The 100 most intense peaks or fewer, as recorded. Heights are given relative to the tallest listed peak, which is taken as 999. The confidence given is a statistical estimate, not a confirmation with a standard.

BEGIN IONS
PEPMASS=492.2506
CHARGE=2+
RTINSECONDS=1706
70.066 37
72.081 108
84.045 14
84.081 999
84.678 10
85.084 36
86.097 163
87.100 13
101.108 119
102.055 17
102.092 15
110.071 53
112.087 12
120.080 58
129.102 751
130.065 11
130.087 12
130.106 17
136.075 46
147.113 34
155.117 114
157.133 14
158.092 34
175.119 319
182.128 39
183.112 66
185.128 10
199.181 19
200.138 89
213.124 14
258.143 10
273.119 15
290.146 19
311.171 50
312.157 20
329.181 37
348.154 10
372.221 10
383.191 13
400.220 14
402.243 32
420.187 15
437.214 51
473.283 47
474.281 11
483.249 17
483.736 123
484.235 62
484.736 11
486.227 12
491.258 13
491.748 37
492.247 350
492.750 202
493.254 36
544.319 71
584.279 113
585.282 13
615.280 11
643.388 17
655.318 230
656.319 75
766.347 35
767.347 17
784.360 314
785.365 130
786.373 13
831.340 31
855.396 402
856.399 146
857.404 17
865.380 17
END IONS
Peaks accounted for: y1 +R = 175.119, y2 +D = 290.146, y3 +F = 437.214, y4 +F = 584.279, y5 +A = 655.318, y6 +E = 784.360, y7 +A = 855.396, b2 +KA = 200.138, b3 +E = 329.181, b4 +A = 400.220, y1-NH3 = 158.092, y2-NH3 = 273.119, y3-NH3 = 420.187, y6-H2O = 766.347, b2-H2O = 182.128, b2-NH3 = 183.112, b3-H2O = 311.171, b3-NH3 = 312.157, b4-NH3 = 383.191, a1 = 101.108, a4 = 372.221, p-H2O++ = 483.249, p-NH3++ = 483.736, p++ = 492.247, EAF internal = 348.154, Imm-E-H2O = 84.045, Imm-K-NH3 = 84.081, Imm-E = 102.055, Imm-R-NH3 = 112.087, Imm-F = 120.080, Imm-K-NH3 M+1 = 85.084, p-NH3++ M+1 = 484.235, p-NH3++ M+2 = 484.736, p++ M+1 = 492.750, p++ M+2 = 493.254, y4 M+1 = 585.282, y5 M+1 = 656.319, y6-H2O M+1 = 767.347, y6 M+1 = 785.365, y6 M+2 = 786.373, y7 M+1 = 856.399, y7 M+2 = 857.404
Top candidate: KAEAFFDR, probability 99%
Modifications: none
Chemical formula: C45H66N12O13
Precursor mass error: -0.6 ppm
Bond coverage: 7 of 7
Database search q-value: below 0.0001
Species: Nasonia vitripennis
Residues whose order the peaks leave open: none
Another precursor seems to contribute: REEAESEVAALNR/3 at m/z 491.92, with y3 = 402.243, y4 = 473.283, b4 = 486.227, y5 = 544.319, y6 = 643.388

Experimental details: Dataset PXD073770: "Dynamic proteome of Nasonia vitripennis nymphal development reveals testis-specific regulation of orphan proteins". Species: Nasonia vitripennis. Protein cleavage by trypsin. The instrument used was Q Exactive HF.